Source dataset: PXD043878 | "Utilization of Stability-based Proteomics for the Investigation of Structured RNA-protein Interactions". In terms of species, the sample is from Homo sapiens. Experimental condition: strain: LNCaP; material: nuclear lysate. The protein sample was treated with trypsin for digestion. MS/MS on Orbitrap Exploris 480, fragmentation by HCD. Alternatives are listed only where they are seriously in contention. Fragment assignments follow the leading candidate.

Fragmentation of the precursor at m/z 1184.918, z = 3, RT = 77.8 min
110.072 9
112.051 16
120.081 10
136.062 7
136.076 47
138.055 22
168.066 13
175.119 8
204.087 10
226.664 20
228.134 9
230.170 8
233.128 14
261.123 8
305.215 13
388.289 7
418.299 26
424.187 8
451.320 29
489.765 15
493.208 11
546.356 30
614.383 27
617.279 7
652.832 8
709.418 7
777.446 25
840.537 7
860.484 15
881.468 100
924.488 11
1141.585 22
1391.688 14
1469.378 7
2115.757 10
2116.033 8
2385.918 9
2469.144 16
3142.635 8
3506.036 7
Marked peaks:
y1	451.320
y2	614.383
y3	777.446
y4	924.488
b1	418.299
b2	546.356
b3	709.418
b5	881.468
b7	1141.585
b9	1391.688
y4-CH4SO	860.484
internal LN	228.134
internal PY-CO	233.128
internal PY	261.123
internal PYY	424.187
F immonium	120.081
Y immonium	136.076
tag ion	305.215
Potential peptides: {"(+304.21)-LQYGDPYYSYLNLNTGESFVM(+15.99)YYK(+304.21)": "fairly confident"}
PTMs: a TMTpro tag on the N-terminus, oxidation on M21 and a TMTpro tag on K24 | Calculated mass: 3551.7456 Da | Share of listed intensity explained: 64% | Cleavages seen: 10 of 23 | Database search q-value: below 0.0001 | Protein: DNA-directed RNA polymerase I subunit RPA2 (POLR1B, Q9H9Y6) | Residues: 819-842 | Precursor neutral mass: 3551.732 Da | Order not shown by the fragments: G4-D5, P6-Y7, Y8-S9, Y10-V20